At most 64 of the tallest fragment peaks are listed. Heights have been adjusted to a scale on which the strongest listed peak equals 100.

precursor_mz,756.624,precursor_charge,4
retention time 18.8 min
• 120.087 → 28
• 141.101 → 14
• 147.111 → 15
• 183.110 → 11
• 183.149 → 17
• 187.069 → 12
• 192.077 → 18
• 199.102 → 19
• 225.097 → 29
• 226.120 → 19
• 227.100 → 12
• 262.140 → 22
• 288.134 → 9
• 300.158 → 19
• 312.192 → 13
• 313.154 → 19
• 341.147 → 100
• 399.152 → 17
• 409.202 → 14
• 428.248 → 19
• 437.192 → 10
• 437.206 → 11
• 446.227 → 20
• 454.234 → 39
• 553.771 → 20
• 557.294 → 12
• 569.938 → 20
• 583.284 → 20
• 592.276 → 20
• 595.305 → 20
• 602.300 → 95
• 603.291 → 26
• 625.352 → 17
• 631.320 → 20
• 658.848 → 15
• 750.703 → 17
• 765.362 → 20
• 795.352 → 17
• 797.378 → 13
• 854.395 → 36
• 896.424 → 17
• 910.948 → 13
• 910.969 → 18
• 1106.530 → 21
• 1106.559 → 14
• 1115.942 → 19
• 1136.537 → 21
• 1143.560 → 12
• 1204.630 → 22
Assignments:
int PEN: 341.147
y11++: 602.300
b15++: 854.395
b2: 225.097
y2: 262.140
y10: 1106.530
y10++: 553.771
b15+++: 569.938
b10++: 592.276
int PPLTAD: 595.305
int KDAI: 428.248
b3: 399.152
y7: 795.352
y1: 147.111
y12++: 658.848
b20-NH3++: 1106.559
b14++: 797.378
int PLT: 312.192
b16++: 910.948
Top hit: SHC(pam)IAEVEKDAIPENLPPLTADFAEDK 0.35

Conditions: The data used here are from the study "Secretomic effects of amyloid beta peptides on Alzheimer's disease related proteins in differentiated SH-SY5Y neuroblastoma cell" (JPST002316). Taxon: Homo sapiens. Conditions of this sample: strain: SH-SY5Y; material: culture medium (secretome); treatment: none; medium: DMEM with 10% FBS; method: nanoLC ZenoTOF 7600 DDA. The digesting enzyme was trypsin. Fragment ions were generated by HCD.